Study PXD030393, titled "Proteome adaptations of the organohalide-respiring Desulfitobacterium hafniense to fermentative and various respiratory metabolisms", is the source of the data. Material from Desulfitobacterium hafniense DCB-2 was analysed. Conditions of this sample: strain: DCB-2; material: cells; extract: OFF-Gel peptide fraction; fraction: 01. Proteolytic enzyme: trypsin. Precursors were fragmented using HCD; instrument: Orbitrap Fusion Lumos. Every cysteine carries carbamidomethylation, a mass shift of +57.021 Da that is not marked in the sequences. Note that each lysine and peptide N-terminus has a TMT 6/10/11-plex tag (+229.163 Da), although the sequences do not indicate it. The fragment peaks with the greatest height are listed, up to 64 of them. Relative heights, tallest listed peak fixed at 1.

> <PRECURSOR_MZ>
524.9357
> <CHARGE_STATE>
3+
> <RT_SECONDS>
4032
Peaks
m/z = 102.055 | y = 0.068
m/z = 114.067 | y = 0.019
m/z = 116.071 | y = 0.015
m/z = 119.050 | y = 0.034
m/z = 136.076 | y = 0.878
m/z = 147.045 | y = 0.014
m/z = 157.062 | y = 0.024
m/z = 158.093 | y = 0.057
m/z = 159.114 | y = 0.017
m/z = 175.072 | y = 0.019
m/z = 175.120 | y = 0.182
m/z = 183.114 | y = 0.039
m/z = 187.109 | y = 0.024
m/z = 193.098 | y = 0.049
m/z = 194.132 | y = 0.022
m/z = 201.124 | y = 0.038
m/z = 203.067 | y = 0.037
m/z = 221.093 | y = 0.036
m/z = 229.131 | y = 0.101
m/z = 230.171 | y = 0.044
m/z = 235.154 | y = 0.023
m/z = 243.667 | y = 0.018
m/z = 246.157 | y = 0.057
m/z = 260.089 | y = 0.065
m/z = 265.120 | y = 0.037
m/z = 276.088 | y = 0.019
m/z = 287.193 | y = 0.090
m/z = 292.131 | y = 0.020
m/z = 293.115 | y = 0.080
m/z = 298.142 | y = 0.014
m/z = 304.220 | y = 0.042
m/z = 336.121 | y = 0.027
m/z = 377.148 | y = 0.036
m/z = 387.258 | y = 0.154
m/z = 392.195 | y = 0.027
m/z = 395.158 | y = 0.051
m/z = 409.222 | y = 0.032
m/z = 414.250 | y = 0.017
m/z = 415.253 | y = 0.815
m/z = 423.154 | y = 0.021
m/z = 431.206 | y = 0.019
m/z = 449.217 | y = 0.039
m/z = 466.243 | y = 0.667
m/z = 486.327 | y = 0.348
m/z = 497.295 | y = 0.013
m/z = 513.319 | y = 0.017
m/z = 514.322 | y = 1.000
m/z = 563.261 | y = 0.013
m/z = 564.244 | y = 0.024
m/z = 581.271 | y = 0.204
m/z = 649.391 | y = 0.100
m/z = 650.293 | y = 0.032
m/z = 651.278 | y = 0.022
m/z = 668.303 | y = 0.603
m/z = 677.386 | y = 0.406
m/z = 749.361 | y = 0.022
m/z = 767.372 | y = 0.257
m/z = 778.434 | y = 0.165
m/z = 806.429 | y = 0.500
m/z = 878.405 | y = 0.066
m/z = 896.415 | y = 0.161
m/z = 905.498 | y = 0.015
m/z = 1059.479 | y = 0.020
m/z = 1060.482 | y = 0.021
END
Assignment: GQVYEVSDGYAR
Match confidence: 99%
Also possible: none close
Calculated mass: 1571.7783 Da
Matched intensity: 94%
Bond coverage: 11 of 11
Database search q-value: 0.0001
Protein: Large ribosomal subunit protein bL9 (rplI, B8G0I9)
Position in protein: 16-27
Precursor neutral mass: 1571.785 Da
Annotation: y1 (175.12), y2 (246.16), y3 (409.22), y4 (466.24), y5 (581.27), y6 (668.30), y7 (767.37), y8 (896.42), y9 (1059.48), b1 (287.19), b2 (415.25), b3 (514.32), b4 (677.39), b5 (806.43), b6 (905.50), y1-NH3 (158.09), y2-NH3 (229.13), y3-NH3 (392.20), y4-NH3 (449.22), y5-H2O (563.26), y5-NH3 (564.24), y6-H2O (650.29), y6-NH3 (651.28), y7-H2O (749.36), y8-H2O (878.41), b3-NH3 (497.30), a2 (387.26), a3 (486.33), a4 (649.39), a5 (778.43), int(VS-CO) (159.11), int(SD-CO) (175.07), int(VS) (187.11), int(GY-CO) (193.10), int(SD) (203.07), int(GY) (221.09), int(SDG) (260.09), int(YE-CO) (265.12), int(GYA) (292.13), int(YE) (293.12), int(DGY) (336.12), int(SDGY) (423.15), immonium E (102.06), immonium Y (136.08), whole tag (230.17), y9 isotope (1060.48)